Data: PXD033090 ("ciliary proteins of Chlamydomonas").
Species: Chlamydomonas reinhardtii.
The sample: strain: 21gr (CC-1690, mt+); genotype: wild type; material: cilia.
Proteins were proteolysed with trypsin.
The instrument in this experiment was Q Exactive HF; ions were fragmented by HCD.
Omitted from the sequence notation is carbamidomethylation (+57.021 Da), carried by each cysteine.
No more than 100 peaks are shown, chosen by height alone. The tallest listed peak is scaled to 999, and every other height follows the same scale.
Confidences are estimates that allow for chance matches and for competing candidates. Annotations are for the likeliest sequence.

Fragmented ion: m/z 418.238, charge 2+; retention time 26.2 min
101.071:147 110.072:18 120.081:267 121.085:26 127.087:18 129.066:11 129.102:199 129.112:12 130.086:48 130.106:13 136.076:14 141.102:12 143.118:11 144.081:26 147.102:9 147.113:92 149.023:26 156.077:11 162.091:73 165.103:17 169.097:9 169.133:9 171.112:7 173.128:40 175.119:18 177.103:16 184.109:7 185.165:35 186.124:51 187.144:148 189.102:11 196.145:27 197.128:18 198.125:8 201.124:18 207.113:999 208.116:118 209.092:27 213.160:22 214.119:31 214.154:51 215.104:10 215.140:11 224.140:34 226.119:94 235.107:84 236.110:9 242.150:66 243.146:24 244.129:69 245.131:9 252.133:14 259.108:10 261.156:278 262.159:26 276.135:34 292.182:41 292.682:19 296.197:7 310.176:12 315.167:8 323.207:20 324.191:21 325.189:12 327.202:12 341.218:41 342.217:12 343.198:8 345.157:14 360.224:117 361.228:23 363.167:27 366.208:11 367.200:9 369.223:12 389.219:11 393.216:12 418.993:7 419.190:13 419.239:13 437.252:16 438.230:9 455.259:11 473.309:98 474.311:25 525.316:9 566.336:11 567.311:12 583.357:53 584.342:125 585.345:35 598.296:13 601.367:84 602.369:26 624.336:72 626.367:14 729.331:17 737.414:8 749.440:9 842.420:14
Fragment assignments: y1 +K 147.113, y2 +N 261.156, y3 +V 360.224, y4 +L 473.309, y5 +Q 601.367, b2 +SF 235.107, b3 +Q 363.167, y1-H2O 129.102, y1-NH3 130.086, y2-H2O 243.146, y2-NH3 244.129, y3-NH3 343.198, y5-NH3 584.342, y6-NH3++ 366.208, b3-H2O 345.157, a2 207.113, int. LV-CO 185.165, int. VN-CO 186.124, int. LV 213.160, int. VN 214.119, int. QL-CO 214.154, int. QL 242.150, int. FQ 276.135, int. LVN 327.202, int. QLV 341.218, int. FQL 389.219, int. QLVN 455.259, imm. Q 101.071, imm. F 120.081, imm. F isotope 121.085, y1-H2O isotope 130.106, a2 isotope 208.116, b2 isotope 236.110, y2-NH3 isotope 245.131, y2 isotope 262.159, y3 isotope 361.228, y4 isotope 474.311, y5-NH3 isotope 585.345, y5 isotope 602.369
Suggested sequence: SFQLVNK, 99%
Formula: C38H62N10O11
Monoisotopic mass: 834.4600 Da
Explained intensity: 73%
Cleavages seen: 5 of 6
Order taken from the database: S1-F2